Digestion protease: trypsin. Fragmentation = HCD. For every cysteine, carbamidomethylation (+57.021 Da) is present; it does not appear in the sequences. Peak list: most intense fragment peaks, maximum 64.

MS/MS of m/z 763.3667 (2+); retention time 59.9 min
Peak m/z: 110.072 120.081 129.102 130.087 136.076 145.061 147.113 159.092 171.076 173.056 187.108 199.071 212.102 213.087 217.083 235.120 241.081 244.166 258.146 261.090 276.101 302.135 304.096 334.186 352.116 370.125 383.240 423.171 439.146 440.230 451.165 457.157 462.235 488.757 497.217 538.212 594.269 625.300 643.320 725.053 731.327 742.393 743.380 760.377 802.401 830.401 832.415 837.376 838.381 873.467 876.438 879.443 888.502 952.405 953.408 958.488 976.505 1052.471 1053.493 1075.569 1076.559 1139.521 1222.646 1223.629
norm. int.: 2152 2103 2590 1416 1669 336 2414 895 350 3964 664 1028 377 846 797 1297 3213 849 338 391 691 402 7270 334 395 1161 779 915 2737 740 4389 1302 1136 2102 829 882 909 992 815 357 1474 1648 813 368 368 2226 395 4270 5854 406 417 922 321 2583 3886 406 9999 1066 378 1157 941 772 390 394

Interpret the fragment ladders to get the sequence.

The precursor at m/z 763.3667, charge 2+, has a neutral mass of 1524.719 Da.

y fragments, read from the C-terminus, starting with one water and one proton (19.018):
y1 147.113: +128.095 = K
y3 383.240: +236.127 = a gap, perhaps H + V
y5 643.320: +260.080 = a gap, perhaps E + M
y6 742.393: +99.073 = V
y7 879.443: +137.050 = H
y8 976.505: +97.062 = P
y9 1075.569: +99.064 = V
y10 1222.646: +147.077 = F
Difference between MH+ and the last y ion: 303.08 = residues not identified by this step

b ladder (N-terminus first), start = proton (1.007):
b? 173.056: +172.049 = a gap, perhaps D + G
b? 304.096: +131.040 = M
b? 451.165: +147.069 = F

These steps get as far as [172.049]MFVPHV[260.080][236.127]K, leaving the gaps open.

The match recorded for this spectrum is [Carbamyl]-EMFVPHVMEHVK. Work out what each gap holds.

[Carbamyl]-E weighs 172.048, for the gap of 172.049.
ME weighs 260.083, for the gap of 260.080.
HV weighs 236.127, for the gap of 236.127.
Peptide mass: 1524.722 Da (calculated).

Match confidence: near certain
Peak identities:
- imm(H), 110.072
- imm(F), 120.081
- y1-H2O, 129.102
- y1-NH3, 130.087
- a1, 145.061
- y1, 147.113
- b1, 173.056
- int PH, 235.120
- int ME, 261.090
- a2, 276.101
- b2, 304.096
- int VPH, 334.186
- y3, 383.240
- a3, 423.171
- y7++, 440.230
- b3, 451.165
- y8++, 488.757
- int HVME, 497.217
- int PHVME, 594.269
- y5, 643.320
- int PHVMEH, 731.327
- y6, 742.393
- y7, 879.443
- y8-H2O, 958.488
- y8, 976.505
- y9, 1075.569
- y10, 1222.646